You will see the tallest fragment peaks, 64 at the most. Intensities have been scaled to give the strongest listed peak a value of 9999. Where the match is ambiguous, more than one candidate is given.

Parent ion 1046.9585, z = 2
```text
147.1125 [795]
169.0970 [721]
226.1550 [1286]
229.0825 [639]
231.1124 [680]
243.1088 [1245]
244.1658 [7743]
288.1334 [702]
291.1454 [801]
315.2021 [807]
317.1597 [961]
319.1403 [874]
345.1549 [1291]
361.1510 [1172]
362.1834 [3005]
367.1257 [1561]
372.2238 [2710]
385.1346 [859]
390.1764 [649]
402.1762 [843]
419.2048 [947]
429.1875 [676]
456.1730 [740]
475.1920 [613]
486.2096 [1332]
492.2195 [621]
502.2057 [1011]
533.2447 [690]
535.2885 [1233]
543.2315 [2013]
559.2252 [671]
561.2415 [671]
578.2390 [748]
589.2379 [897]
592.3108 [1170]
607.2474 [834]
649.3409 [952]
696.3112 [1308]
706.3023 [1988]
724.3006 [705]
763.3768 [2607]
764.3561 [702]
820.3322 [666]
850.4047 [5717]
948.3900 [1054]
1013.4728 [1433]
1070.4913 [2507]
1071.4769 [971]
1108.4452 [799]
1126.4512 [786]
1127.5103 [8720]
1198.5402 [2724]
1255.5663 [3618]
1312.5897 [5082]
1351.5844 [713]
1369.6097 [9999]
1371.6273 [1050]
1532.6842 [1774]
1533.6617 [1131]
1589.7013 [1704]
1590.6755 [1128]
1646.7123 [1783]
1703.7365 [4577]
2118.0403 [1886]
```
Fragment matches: 147.1125: y1 +K, 244.1658: y2 +P, 315.2021: y3 +A, 372.2238: y4 +G, 535.2885: y5 +Y, 592.3108: y6 +G, 763.3768: y9 +GGG, 850.4047: y10 +S, 1013.4728: y11 +Y, 1070.4913: y12 +G, 1127.5103: y13 +G, 1198.5402: y14 +A, 1255.5663: y15 +G, 1312.5897: y16 +G, 1369.6097: y17 +G, 1532.6842: y18 +Y, 1589.7013: y19 +G, 1646.7123: y20 +G, 1703.7365: y21 +G, 243.1088: b4, 390.1764: b5 +F, 561.2415: b8 +GGG, 724.3006: b9 +Y, 226.1550: y2-H2O, 429.1875: b6-H2O, 486.2096: b7-H2O, 543.2315: b8-H2O, 706.3023: b9-H2O, 820.3322: b11-H2O, 948.3900: b13-H2O, 362.1834: a5, 533.2447: a8, 696.3112: a9, 169.0970: internal-AP, 319.1403: internal-GGGF
Candidates, best first:
* AGGGFGGGYGGGAGGYSGGGGYGAPK (prob. 99%)
Modified residues: none
Molecular formula: C91H125N27O31
Monoisotopic mass: 2091.9035 Da
Mass error: -0.5 ppm
Cleavages seen: 20 of 25

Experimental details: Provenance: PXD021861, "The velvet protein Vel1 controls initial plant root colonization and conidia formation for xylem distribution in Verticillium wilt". The sample analysed here came from Verticillium dahliae JR2. Sample details: strain: JR2; material: mycelium; medium: potato dextrose medium; time: 72 h growth; extract: GFP-Trap affinity pull-down. Protease used: trypsin. Tandem mass spectra were obtained on Q Exactive HF. Fragment m/z values are singly charged equivalents where a charge could be assigned, and as recorded otherwise.